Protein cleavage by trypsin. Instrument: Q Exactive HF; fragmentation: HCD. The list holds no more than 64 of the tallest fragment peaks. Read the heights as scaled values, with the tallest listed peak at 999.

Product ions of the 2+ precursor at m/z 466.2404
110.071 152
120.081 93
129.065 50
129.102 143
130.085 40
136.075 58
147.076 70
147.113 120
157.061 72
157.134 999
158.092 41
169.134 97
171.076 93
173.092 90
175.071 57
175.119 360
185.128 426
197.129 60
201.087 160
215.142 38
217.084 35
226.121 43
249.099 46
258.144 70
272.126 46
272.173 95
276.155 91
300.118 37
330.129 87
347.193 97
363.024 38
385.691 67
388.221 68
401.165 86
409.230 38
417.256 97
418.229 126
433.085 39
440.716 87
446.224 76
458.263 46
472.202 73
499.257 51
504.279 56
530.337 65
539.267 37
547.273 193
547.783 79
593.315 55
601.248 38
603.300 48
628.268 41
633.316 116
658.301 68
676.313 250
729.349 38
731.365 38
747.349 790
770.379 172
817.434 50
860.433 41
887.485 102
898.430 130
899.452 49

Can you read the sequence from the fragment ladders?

Precursor: m/z 466.2404; charge: 2+; neutral mass: 930.466 Da.

Series: y; read from: C-terminus; start: water plus a proton (19.018):
y1 147.113: +128.095 = K
y2 276.155: +129.042 = E
y3 347.193: +71.038 = A
y4 418.229: +71.036 = A
y5 547.273: +129.044 = E
y6 676.313: +129.040 = E
y7 747.349: +71.036 = A
y8 860.433: +113.084 = L/I
From the final y ion to the full peptide (MH+): 71.04 = A

Result: ALAEEAAEK, 930.466 Da (calculated). The steps do not tell L from I, so the letters chosen there are not shown by the ladders.

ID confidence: 0.99
Peak assignments: 147.113 y1; 276.155 y2; 347.193 y3; 418.229 y4; 547.273 y5; 676.313 y6; 747.349 y7; 860.433 y8; 185.128 b2; 129.102 y1-H2O; 130.085 y1-NH3; 258.144 y2-H2O; 658.301 y6-H2O; 157.134 a2; 173.092 int. AE-CO; 201.087 int. AE; 272.126 int. EAA; 330.129 int. AEE; 401.165 int. AEEA